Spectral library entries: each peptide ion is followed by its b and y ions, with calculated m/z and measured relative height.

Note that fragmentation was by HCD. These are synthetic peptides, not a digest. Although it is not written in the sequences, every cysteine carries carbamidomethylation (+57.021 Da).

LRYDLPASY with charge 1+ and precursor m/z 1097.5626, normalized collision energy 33
[984.479, 1] [y8+],[916.489, 6] [b8+],[829.457, 3] [b7+],[758.420, 1] [b6+],[661.367, 29] [b5+],[550.287, 3] [y5+]
[548.283, 100] [b4+],[437.203, 28] [y4+],[433.256, 3] [b3+],[340.150, 1] [y3+],[270.192, 8] [b2+],[269.113, 4] [y2+]

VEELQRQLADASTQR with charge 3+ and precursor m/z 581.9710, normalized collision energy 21
[1067.584, 1] [b9+],[996.547, 3] [b8+],[989.501, 1] [y9+],[883.463, 7] [b7+],[861.442, 5] [y8+],[822.919, 21] [y14++]
[785.397, 1] [b14++],[758.397, 100] [y13++],[755.405, 2] [b6+],[748.358, 38] [y7+],[693.876, 25] [y12++],[677.321, 48] [y6+]
[670.844, 4] [b12++],[637.334, 22] [y11++],[627.328, 10] [b11++],[599.304, 3] [b5+],[591.809, 20] [b10++],[573.305, 16] [y10++]
[562.294, 16] [y5+],[534.296, 27] [b9++],[498.777, 31] [b8++],[491.257, 18] [y4+],[471.245, 5] [b4+],[442.235, 20] [b7++]
[431.225, 2] [y8++],[404.225, 5] [y3+],[378.206, 3] [b6++],[374.683, 2] [y7++],[358.161, 10] [b3+],[339.164, 2] [y6++]
[303.178, 2] [y2+],[229.118, 35] [b2+],[175.119, 1] [y1+]

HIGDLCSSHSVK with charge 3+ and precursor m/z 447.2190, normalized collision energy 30
[1089.499, 4] [y10+],[1032.478, 2] [y9+],[917.451, 2] [y8+],[870.377, 6] [b8+],[804.367, 32] [y7+],[783.345, 2] [b7+]
[696.313, 8] [b6+],[644.336, 76] [y6+],[601.795, 10] [y11++],[597.272, 4] [b11++],[557.304, 25] [y5+],[547.738, 18] [b10++]
[545.253, 25] [y10++],[536.283, 59] [b5+],[516.743, 4] [y9++],[504.222, 11] [b9++],[470.272, 18] [y4+],[459.229, 13] [y8++]
[423.199, 100] [b4+],[402.687, 16] [y7++],[348.660, 2] [b6++],[333.213, 20] [y3+],[322.672, 7] [y6++],[308.172, 3] [b3+]
[279.156, 5] [y5++],[268.645, 2] [b5++],[251.150, 47] [b2+],[246.181, 6] [y2+],[235.640, 6] [y4++],[147.113, 27] [y1+]

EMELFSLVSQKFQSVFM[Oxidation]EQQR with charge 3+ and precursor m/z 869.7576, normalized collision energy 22
[1174.091, 27] [y19++],[1168.542, 10] [y9+],[1109.570, 28] [y18++],[1053.028, 80] [y17++],[1040.483, 20] [y8+],[979.494, 100] [y16++]
[953.451, 4] [y7+],[949.470, 11] [b8+],[935.978, 33] [y15++],[879.436, 76] [y14++],[877.445, 4] [b15++],[854.383, 43] [y6+]
[850.401, 13] [b7+],[829.901, 69] [y13++],[827.911, 12] [b14++],[786.385, 18] [y12++],[737.317, 3] [b6+],[722.356, 19] [y11++]
[707.314, 15] [y5+],[650.285, 11] [b5+],[584.774, 4] [y9++],[560.279, 4] [y4+],[520.745, 4] [y8++],[503.217, 10] [b4+]
[477.229, 2] [y7++],[427.695, 12] [y6++],[390.133, 18] [b3+],[261.090, 8] [b2+],[175.119, 21] [y1+]

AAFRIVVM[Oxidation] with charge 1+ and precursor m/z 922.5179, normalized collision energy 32
[757.472, 100] [b7+],[658.404, 29] [b6+],[559.335, 14] [b5+],[446.251, 46] [b4+],[290.150, 4] [b3+],[166.053, 8] [y1+]

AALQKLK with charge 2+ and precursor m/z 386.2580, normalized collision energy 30
[625.403, 92] [b6+],[512.319, 100] [b5+],[260.197, 11] [y2+],[256.663, 1] [b5++],[147.113, 74] [y1+]

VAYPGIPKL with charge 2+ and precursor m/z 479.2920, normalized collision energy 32
[858.508, 9] [y8+],[787.471, 15] [y7+],[624.408, 65] [y6+],[527.355, 12] [y5+],[470.334, 3] [y4+],[431.229, 4] [b4+]
[394.239, 9] [y7++],[357.250, 100] [y3+],[334.176, 3] [b3+],[312.708, 48] [y6++],[260.197, 10] [y2+],[171.113, 31] [b2+]
[132.102, 9] [y1+]

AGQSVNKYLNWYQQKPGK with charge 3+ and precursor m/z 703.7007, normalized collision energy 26
[1424.732, 8] [y11+],[1424.696, 8] [b12+],[1261.632, 18] [b11+],[1148.585, 24] [y9+],[1075.553, 59] [b10+],[1034.542, 26] [y8+]
[1019.529, 6] [y17++],[991.018, 9] [y16++],[981.995, 3] [b17++],[961.510, 32] [b9+],[953.484, 3] [b16++],[926.989, 100] [y15++]
[904.958, 7] [b15++],[883.473, 36] [y14++],[848.462, 83] [y7+],[840.910, 8] [b14++],[833.939, 50] [y13++],[776.917, 7] [y12++]
[712.870, 10] [y11++],[712.852, 10] [b12++],[685.399, 72] [y6+],[631.320, 26] [b11++],[574.796, 30] [y9++],[557.341, 29] [y5+]
[557.268, 3] [b6+],[538.280, 16] [b10++],[517.775, 33] [y8++],[481.259, 6] [b9++],[443.225, 7] [b5+],[429.282, 27] [y4+]
[424.735, 23] [y7++],[344.156, 14] [b4+],[343.203, 6] [y6++],[301.187, 98] [y3+],[257.124, 29] [b3+],[204.134, 7] [y2+]
[147.113, 8] [y1+],[129.066, 17] [b2+]

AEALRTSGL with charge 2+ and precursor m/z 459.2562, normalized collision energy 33
[846.468, 10] [y8+],[786.410, 7] [b8+],[729.389, 4] [b7+],[717.425, 100] [y7+],[646.388, 21] [y6+],[642.357, 1] [b6+]
[541.309, 3] [b5+],[533.304, 14] [y5+],[377.203, 1] [y4+],[276.155, 1] [y3+],[272.124, 6] [b3+],[201.087, 31] [b2+]
[189.123, 6] [y2+],[132.102, 11] [y1+]